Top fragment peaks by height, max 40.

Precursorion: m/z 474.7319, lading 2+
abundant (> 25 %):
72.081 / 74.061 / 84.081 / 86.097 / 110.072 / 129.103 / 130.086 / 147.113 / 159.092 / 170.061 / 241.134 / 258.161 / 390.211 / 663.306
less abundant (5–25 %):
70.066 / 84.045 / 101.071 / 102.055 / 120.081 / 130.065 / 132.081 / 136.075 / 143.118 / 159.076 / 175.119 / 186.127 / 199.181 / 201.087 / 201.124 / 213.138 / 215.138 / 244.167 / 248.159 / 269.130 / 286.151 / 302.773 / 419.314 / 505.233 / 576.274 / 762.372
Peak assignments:
| m/z | ion |
|---|---|
| 175.119 | y1 |
| 390.211 | y3 |
| 505.233 | y4 |
| 576.274 | y5 |
| 663.306 | y6 |
| 762.372 | y7 |
| 286.151 | b2 |
| 258.161 | a2 |
| 72.081 | immonium V |
| 74.061 | immonium T |
| 159.092 | immonium W |
Likeliest peptide: WVSADNTR
Reliability: high, 99%
Modifications: none | Formula: C40H61N13O14 | Calculated monoisotopic mass: 947.4461 Da | Error: +3.3 ppm | Bonds covered: 6 of 7 | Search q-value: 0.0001 | Protein match: Lamin Dm0 (Lam, P08928) | Position in protein: 553-560 | Neutral mass: 947.449 Da | Residues whose order the peaks leave open: N6-T7

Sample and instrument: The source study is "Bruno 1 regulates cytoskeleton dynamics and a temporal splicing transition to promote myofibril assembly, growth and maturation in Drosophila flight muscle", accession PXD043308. The sample under study is from Drosophila melanogaster. Sample details: material: flight muscle. Digested with trypsin. Spectra were acquired by HCD fragmentation; the instrument was Q Exactive HF.